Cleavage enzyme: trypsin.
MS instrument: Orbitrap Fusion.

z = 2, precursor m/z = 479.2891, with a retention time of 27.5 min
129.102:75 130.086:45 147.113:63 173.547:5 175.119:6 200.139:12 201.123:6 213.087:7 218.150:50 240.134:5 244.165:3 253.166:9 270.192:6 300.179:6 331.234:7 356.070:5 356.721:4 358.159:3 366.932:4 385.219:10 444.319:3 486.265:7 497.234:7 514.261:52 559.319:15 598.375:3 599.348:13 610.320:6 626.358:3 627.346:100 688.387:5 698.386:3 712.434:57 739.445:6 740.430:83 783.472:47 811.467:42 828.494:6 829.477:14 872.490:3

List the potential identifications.
IRDELLAK (very high, 99%)

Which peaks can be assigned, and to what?
129.102: y_1-H2O+ | 130.086: y_1-NH3+ | 147.113: y_1+ | 200.139: y_2-H2O+ | 201.123: y_2-NH3+ | 218.150: y_2+ | 253.166: b_2-NH3+ | 270.192: b_2+ | 331.234: y_3+ | 358.159: internal DEL | 385.219: b_3+ | 444.319: y_4+ | 486.265: a_4+ | 497.234: b_4-NH3+ | 514.261: b_4+ | 599.348: a_5+ | 610.320: b_5-NH3+ | 627.346: b_5+ | 688.387: y_6+ | 712.434: a_6+ | 740.430: b_6+ | 783.472: a_7+ | 811.467: b_7+

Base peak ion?
m/z 627.346 is identified as b_5+, representing the first 5 residues (IRDEL), charge 1+.

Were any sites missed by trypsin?
No cut occurred after R2, so the count is 1.

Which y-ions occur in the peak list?
y1, y2, y3, y4 and y6.

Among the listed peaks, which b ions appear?
b2, b3, b4, b5, b6 and b7.